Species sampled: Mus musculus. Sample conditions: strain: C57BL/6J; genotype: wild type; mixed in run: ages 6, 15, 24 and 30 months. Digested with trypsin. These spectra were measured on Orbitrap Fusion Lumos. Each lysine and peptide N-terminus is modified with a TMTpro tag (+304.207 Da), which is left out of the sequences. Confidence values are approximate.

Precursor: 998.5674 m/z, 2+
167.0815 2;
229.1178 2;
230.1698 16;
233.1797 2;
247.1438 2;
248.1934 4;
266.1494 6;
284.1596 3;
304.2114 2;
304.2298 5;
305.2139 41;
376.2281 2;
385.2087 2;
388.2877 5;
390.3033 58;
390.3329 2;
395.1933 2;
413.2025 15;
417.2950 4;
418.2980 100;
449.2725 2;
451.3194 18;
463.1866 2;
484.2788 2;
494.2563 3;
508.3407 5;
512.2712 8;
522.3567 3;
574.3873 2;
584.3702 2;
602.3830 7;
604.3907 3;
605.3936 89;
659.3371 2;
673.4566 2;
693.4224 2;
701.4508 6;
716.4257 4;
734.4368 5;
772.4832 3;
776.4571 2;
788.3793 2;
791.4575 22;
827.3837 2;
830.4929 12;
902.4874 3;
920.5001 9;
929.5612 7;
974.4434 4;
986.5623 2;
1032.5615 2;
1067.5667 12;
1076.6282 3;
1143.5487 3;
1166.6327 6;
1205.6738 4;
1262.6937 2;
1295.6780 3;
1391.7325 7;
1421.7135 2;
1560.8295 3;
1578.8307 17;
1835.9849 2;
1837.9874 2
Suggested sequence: IPSVEVFEGEPGK
Probability: 0.99
Mass error: +1.4 ppm
Source protein: Peroxiredoxin-5, mitochondrial (Prdx5, P99029)
Specificity: one end was not made by the enzyme
Peak labels: 229.1178 [int(VE)] | 247.1438 [int(VF)] | 266.1494 [int(PSV-H2O)] | 284.1596 [int(PSV)] | 305.2139 [intact tag] | 390.3033 [a1] | 413.2025 [int(PSVE)] | 418.2980 [b1] | 451.3194 [y1] | 508.3407 [y2] | 512.2712 [int(PSVEV)] | 574.3873 [a3] | 584.3702 [b3-H2O] | 602.3830 [b3] | 605.3936 [y3] | 659.3371 [int(PSVEVF)] | 673.4566 [a4] | 701.4508 [b4] | 716.4257 [y4-H2O] | 734.4368 [y4] | 791.4575 [y5] | 830.4929 [b5] | 902.4874 [y6-H2O] | 920.5001 [y6] | 929.5612 [b6] | 1067.5667 [y7] | 1076.6282 [b7] | 1166.6327 [y8] | 1205.6738 [b8] | 1262.6937 [b9] | 1295.6780 [y9] | 1391.7325 [b10] | 1560.8295 [y12-H2O] | 1578.8307 [y12]